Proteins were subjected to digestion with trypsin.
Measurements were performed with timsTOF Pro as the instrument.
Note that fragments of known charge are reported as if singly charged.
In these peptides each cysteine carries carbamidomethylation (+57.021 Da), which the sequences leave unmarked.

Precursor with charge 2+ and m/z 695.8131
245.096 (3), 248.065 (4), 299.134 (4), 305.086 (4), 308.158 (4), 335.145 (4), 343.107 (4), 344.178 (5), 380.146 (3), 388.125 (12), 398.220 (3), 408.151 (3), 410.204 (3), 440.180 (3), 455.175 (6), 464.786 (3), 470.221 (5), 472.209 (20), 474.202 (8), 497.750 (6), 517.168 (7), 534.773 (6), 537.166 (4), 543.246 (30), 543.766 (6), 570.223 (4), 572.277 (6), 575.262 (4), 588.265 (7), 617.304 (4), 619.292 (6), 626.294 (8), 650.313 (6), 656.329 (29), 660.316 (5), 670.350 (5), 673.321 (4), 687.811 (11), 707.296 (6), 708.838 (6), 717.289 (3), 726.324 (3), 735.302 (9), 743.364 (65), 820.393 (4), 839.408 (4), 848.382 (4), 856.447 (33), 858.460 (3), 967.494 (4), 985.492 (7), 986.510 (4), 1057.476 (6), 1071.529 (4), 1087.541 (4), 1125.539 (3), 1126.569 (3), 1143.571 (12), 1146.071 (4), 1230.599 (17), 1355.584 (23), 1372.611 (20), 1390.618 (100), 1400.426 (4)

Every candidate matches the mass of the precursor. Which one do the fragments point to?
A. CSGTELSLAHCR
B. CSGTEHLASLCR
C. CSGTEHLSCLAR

The answer is A.

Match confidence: 0.99
Ion assignments:
* 305.086 = b3
* 335.145 = y2
* 388.125 = b4-H2O
* 455.175 = y3-NH3
* 472.209 = y3
* 517.168 = b5-H2O
* 534.773 = y9-H2O^2+
* 543.246 = y4
* 543.766 = y9^2+
* 572.277 = y10^2+
* 656.329 = y5
* 717.289 = b7-H2O
* 726.324 = y6-NH3
* 735.302 = b7
* 743.364 = y6
* 839.408 = y7-NH3
* 848.382 = b8
* 856.447 = y7
* 967.494 = y8-H2O
* 985.492 = y8
* 1125.539 = y10-H2O
* 1143.571 = y10
* 1230.599 = y11
* 1390.618 = precursor